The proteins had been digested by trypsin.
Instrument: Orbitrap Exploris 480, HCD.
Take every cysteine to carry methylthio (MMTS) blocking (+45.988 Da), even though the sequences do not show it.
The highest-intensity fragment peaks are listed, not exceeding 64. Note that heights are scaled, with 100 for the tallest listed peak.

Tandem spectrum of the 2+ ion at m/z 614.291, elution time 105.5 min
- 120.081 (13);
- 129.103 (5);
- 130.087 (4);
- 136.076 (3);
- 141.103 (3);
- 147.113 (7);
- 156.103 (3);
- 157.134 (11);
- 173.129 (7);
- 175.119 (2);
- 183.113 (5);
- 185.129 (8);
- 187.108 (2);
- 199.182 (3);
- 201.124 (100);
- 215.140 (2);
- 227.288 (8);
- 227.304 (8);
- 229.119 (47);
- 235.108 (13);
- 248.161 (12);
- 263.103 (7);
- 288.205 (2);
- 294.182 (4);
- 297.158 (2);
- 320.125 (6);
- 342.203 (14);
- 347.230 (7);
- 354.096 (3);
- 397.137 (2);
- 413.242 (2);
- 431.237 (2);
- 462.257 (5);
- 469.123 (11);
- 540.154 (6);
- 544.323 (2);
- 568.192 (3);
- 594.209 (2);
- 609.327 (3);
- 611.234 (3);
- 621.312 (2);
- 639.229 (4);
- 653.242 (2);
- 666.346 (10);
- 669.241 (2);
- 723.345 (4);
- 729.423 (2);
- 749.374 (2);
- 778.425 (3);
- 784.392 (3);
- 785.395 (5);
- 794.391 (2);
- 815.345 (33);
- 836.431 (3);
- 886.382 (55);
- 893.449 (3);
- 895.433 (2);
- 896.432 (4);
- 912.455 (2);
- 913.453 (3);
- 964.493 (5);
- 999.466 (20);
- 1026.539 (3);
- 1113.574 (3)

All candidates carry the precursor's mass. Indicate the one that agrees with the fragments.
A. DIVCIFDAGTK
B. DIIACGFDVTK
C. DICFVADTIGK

Option B. b and y ions matched in the spectrum: 4 for A, 12 for B and 3 for C.

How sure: 99%
Peaks accounted for: 120.081 -> immonium F | 129.103 -> y1-H2O | 130.087 -> y1-NH3 | 147.113 -> y1 | 157.134 -> int IA-CO | 185.129 -> int IA | 201.124 -> a2 | 229.119 -> b2 | 235.108 -> int FD-CO | 248.161 -> y2 | 263.103 -> int FD | 320.125 -> int GFD | 342.203 -> b3 | 347.230 -> y3 | 354.096 -> int CGF | 413.242 -> b4 | 462.257 -> y4 | 469.123 -> int CGFD | 609.327 -> y5 | 666.346 -> y6 | 815.345 -> y7 | 886.382 -> y8 | 999.466 -> y9